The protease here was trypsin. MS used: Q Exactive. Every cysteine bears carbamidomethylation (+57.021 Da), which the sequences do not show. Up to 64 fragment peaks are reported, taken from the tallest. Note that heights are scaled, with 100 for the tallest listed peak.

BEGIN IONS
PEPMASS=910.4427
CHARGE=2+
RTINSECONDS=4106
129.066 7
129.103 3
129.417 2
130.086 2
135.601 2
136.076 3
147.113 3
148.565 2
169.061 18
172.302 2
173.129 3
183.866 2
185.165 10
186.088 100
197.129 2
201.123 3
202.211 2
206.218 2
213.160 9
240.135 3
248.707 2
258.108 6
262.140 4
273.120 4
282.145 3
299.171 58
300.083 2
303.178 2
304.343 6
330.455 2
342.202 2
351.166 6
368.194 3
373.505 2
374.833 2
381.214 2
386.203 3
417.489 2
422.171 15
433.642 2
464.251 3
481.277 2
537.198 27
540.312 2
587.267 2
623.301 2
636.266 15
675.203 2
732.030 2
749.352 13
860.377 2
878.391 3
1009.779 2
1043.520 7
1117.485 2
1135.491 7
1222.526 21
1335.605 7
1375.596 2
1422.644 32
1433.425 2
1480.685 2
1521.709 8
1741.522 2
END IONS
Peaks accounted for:
* 147.113 = y(1) +K
* 262.140 = y(2) +D
* 422.171 = y(3) +C
* 537.198 = y(4) +D
* 636.266 = y(5) +V
* 749.352 = y(6) +L
* 878.391 = y(7) +E
* 1135.491 = y(9) +EQ
* 1222.526 = y(10) +S
* 1335.605 = y(11) +L
* 1422.644 = y(12) +S
* 1521.709 = y(13) +V
* 186.088 = b(2) +GQ
* 299.171 = b(3) +L
* 129.103 = y(1)-H2O
* 130.086 = y(1)-NH3
* 860.377 = y(7)-H2O
* 1117.485 = y(9)-H2O
* 169.061 = b(2)-NH3
* 282.145 = b(3)-NH3
* 381.214 = b(4)-NH3
* 173.129 = internal SL-CO
* 185.165 = internal LV-CO
* 201.123 = internal SL
* 213.160 = internal LV
* 258.108 = internal EQ
* 342.202 = internal ELV
Proposed peptide: GQLVSLSEQELVDCDK
Probability: 0.99
Molecular formula: C75H126N20O30S; Monoisotopic mass: 1818.8669 Da; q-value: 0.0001